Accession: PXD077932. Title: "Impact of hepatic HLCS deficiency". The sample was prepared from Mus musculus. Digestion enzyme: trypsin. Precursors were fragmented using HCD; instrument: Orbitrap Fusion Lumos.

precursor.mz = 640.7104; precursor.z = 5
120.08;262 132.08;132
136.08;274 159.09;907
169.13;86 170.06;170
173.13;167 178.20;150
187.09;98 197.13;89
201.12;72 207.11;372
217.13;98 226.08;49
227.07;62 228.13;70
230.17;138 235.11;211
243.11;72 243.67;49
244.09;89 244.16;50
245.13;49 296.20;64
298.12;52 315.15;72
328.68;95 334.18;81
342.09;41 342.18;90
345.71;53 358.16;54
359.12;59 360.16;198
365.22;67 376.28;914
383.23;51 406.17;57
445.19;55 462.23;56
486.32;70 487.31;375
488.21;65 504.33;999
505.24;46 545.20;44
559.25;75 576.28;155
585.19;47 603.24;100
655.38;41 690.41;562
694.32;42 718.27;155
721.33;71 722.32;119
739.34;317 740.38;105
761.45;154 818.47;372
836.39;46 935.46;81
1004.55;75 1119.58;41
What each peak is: 376.28 y(1); 504.33 y(2); 690.41 y(3); 345.71 y(3)++; 761.45 y(4); 818.47 y(5); 1004.55 y(6); 1119.58 y(7); 235.11 b(2); 334.18 b(3); 462.23 b(4); 576.28 b(5); 739.34 b(6); 836.39 b(7); 935.46 b(8); 486.32 y(2)-H2O; 487.31 y(2)-NH3; 244.16 y(2)-NH3++; 559.25 b(5)-NH3; 721.33 b(6)-H2O; 722.32 b(6)-NH3; 207.11 a(2); 169.13 internal-PV-CO; 173.13 internal-SI-CO; 197.13 internal-PV; 201.12 internal-SI; 217.13 internal-PF-CO; 228.13 internal-VQ; 243.11 internal-QN; 244.09 internal-DQ; 245.13 internal-PF; 296.20 internal-PVV; 315.15 internal-WQ; 342.18 internal-VQN; 358.16 internal-IED; 359.12 internal-DQD; 360.16 internal-DPF; 383.23 internal-PVVS; 406.17 internal-QNY; 445.19 internal-SIED; 488.21 internal-PFDQ; 505.24 internal-VQNY; 545.20 internal-QDDW; 603.24 internal-PFDQD; 718.27 internal-PFDQDD; 120.08 immonium F; 136.08 immonium Y; 159.09 immonium W; 230.17 cleaved tag
Proposed sequence: SFVQNYPVVSIEDPFDQDDWGAWQK(tmt), probability 99%
Calculated mass: 3198.5137 Da | Matched intensity: 88% | Cleavages seen: 14 of 24 | From protein: Alpha-enolase (Eno1, P17182) | Taxon: Mus musculus | Neutral mass: 3198.516 Da